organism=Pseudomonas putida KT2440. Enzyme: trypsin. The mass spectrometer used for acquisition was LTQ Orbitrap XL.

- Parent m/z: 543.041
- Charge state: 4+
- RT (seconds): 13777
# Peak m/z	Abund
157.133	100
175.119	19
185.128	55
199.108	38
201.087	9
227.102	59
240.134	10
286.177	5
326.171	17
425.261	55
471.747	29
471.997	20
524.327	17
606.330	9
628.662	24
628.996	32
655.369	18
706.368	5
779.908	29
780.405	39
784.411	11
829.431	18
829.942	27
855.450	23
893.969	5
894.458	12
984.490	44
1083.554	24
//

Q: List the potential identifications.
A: ALTPEVFAEKVEAEMVHLR
Est. probability: 0.99

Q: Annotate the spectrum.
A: a2 = 157.133, int PE = 227.102, b2 = 185.128, y3 = 425.261, y8 = 984.490, y13++ 13C = 780.405, int TP = 199.108, y16+++ 13C = 628.996, y13++ = 779.908, y16++++ = 471.747, y16+++ = 628.662, y9 = 1083.554, y7 = 855.450, y16++++ 13C = 471.997, y1 = 175.119, y5 = 655.369, b8 = 829.431, y4 = 524.327, int PEV = 326.171, y6 = 784.411, y10++ = 606.330, int AE = 201.087, y12++ = 706.368, y15++ = 893.969, b3 = 286.177